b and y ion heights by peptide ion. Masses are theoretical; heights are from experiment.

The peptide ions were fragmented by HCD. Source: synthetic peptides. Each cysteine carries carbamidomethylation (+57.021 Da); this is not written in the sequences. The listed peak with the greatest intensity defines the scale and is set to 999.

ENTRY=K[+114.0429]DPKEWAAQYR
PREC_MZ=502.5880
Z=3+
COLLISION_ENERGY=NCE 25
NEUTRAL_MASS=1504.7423
> 175.119	30 y1
> 233.624	10 y3²⁺
> 269.143	30 y4²⁺
> 292.164	10 b4²⁺
> 304.661	20 y5²⁺
> 338.182	40 y2
> 356.685	20 b5²⁺
> 358.172	210 b2
> 397.701	30 y6²⁺
> 449.725	60 b6²⁺
> 466.241	120 y3
> 485.243	120 b7²⁺
> 520.762	20 b8²⁺
> 526.270	20 y8²⁺
> 537.278	290 y4
> 574.796	999 y9²⁺
> 608.315	260 y5
> 712.362	30 b5
> 794.394	100 y6
> 898.442	30 b6
> 923.437	100 y7
> 1148.585	20 y9

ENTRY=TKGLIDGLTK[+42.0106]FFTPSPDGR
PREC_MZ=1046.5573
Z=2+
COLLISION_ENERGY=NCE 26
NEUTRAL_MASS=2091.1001
> 230.150	170 b2
> 232.140	589 y2
> 400.255	150 b4
> 444.220	220 y4
> 513.340	260 b5
> 729.353	480 y7
> 798.472	330 b8
> 876.421	360 y8
> 899.520	160 b9
> 931.986	60 y17²⁺
> 996.033	80 y18²⁺
> 1023.489	490 y9
> 1069.625	200 b10
> 1193.595	320 y10
> 1216.694	190 b11
> 1294.643	559 y11
> 1363.762	250 b12
> 1407.727	60 y12
> 1464.748	999 y13
> 1579.775	569 y14
> 1692.859	190 y15
> 1860.974	150 b17
> 1862.965	160 y17

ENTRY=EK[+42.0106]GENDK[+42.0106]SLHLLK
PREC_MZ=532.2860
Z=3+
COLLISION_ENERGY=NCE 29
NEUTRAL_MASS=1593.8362
> 147.113	180 y1
> 260.197	100 y2
> 300.155	70 b2
> 355.732	10 y6²⁺
> 373.281	80 y3
> 440.784	60 y7²⁺
> 498.298	70 y8²⁺
> 510.340	90 y4
> 555.319	220 y9²⁺
> 619.841	60 y10²⁺
> 623.424	60 y5
> 648.351	999 y11²⁺
> 668.331	10 b11²⁺
> 710.456	190 y6
> 733.404	20 y12²⁺
> 880.561	60 y7
> 995.588	30 y8

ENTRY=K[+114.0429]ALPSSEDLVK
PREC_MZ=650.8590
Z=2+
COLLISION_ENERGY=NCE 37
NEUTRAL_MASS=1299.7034
> 147.113	210 y1
> 246.181	150 y2
> 314.182	260 b2
> 359.265	130 y3
> 427.266	639 b3
> 474.292	140 y4
> 603.335	60 y5
> 690.367	70 y6
> 777.399	140 y7
> 874.452	999 y8
> 942.453	110 b8
> 987.536	320 y9
> 1058.573	120 y10

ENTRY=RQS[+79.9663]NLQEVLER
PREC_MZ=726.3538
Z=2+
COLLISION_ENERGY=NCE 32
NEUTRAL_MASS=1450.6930
> 175.119	999 y1
> 285.167	320 b2
> 304.162	100 y2
> 417.246	210 y3
> 516.314	340 y4
> 645.357	140 y5
> 773.415	320 y6
> 807.351	160 b6
> 886.499	260 y7
> 936.393	120 b7
> 1000.542	599 y8
> 1035.462	190 b8
> 1148.546	120 b9
> 1277.589	130 b10

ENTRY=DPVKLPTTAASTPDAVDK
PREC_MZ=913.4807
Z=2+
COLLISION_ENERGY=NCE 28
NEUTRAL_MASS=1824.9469
> 147.113	30 y1
> 213.087	70 b2
> 262.140	50 y2
> 312.155	210 b3
> 432.245	50 y4
> 440.250	210 b4
> 553.334	559 b5
> 637.317	30 y13²⁺
> 644.325	160 y6
> 693.859	30 y14²⁺
> 745.373	40 y7
> 757.907	170 y15²⁺
> 807.441	40 y16²⁺
> 832.405	60 y8
> 855.967	420 y17²⁺
> 903.442	60 y9
> 923.520	20 b9
> 974.479	50 y10
> 994.557	20 b10
> 1075.527	30 y11
> 1081.589	20 b11
> 1176.574	30 y12
> 1182.636	40 b12
> 1273.627	999 y13
> 1386.711	220 y14
> 1514.806	40 y15
> 1564.822	20 b16

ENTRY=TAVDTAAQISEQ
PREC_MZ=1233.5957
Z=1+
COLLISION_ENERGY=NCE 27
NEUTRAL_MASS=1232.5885
> 147.076	70 y1
> 173.092	30 b2
> 272.160	10 b3
> 276.119	40 y2
> 363.151	140 y3
> 387.187	130 b4
> 476.235	100 y4
> 488.235	130 b5
> 559.272	380 b6
> 604.294	270 y5
> 630.309	559 b7
> 675.331	180 y6
> 746.368	70 y7
> 758.368	979 b8
> 847.416	60 y8
> 871.452	999 b9
> 958.484	150 b10
> 962.443	30 y9
> 1061.511	20 y10
> 1087.527	110 b11

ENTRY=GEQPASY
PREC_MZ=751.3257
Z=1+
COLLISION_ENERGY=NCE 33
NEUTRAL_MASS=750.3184
> 182.081	70 y1
> 187.071	190 b2
> 269.113	350 y2
> 315.130	240 b3
> 340.150	130 y3
> 412.183	40 b4
> 437.203	999 y4
> 483.220	70 b5
> 570.252	80 b6

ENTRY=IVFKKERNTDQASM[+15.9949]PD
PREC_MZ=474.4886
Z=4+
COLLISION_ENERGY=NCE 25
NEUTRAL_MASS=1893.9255
> 134.045	40 y1
> 213.160	130 b2
> 231.098	999 y2
> 378.133	10 y3
> 411.231	70 b10³⁺
> 453.917	80 b11³⁺
> 477.597	80 b12³⁺
> 506.607	130 b13³⁺
> 555.619	100 b14³⁺
> 561.598	20 y14³⁺
> 616.343	100 b10²⁺
> 680.373	100 b11²⁺
> 715.891	180 b12²⁺
> 759.407	170 b13²⁺

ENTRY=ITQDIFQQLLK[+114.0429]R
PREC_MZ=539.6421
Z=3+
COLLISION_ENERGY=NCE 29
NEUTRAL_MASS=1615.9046
> 175.119	230 y1
> 215.139	300 b2
> 265.674	40 y3²⁺
> 322.216	60 y4²⁺
> 343.198	20 b3
> 386.245	20 y5²⁺
> 417.257	400 y2
> 450.275	50 y6²⁺
> 458.225	370 b4
> 523.809	160 y7²⁺
> 530.341	999 y3
> 571.309	280 b5
> 580.351	50 y8²⁺
> 637.864	130 y9²⁺
> 643.425	759 y4
> 701.894	170 y10²⁺
> 718.377	120 b6
> 752.418	350 y11²⁺
> 771.484	639 y5
> 846.436	60 b7
> 899.542	250 y6
> 974.494	80 b8
> 1046.611	230 y7
> 1087.578	20 b9
> 1159.695	50 y8
> 1274.722	60 y9

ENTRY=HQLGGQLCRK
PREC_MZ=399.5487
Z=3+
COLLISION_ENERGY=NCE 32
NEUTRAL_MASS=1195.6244
> 147.113	80 y1
> 218.619	150 b4²⁺
> 232.126	70 y3²⁺
> 247.130	30 b5²⁺
> 266.125	779 b2
> 288.668	110 y4²⁺
> 303.214	160 y2
> 379.209	290 b3
> 381.208	60 y6²⁺
> 409.719	240 y7²⁺
> 436.230	280 b4
> 463.245	999 y3
> 466.261	260 y8²⁺
> 493.252	490 b5
> 576.329	749 y4
> 621.310	260 b6
> 704.387	100 y5
> 761.409	80 y6
> 818.430	430 y7
> 931.514	70 y8

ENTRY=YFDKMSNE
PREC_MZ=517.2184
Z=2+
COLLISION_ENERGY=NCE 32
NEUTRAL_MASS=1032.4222
> 148.060	379 y1
> 262.103	136 y2
> 311.139	166 b2
> 349.135	61 y3
> 426.166	121 b3
> 480.176	106 y4
> 554.261	61 b4
> 608.271	212 y5
> 685.301	121 b5
> 723.298	999 y6
> 772.333	121 b6
> 870.366	515 y7
> 886.376	61 b7

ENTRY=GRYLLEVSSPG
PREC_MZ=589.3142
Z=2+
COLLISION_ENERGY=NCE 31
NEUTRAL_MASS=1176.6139
> 173.092	999 y2
> 260.124	110 y3
> 366.706	20 b6²⁺
> 416.240	20 b7²⁺
> 459.756	10 b8²⁺
> 490.277	20 b4
> 603.361	40 b5
> 732.404	130 b6
> 801.435	20 y8
> 831.472	100 b7
> 918.504	80 b8
> 1005.536	340 b9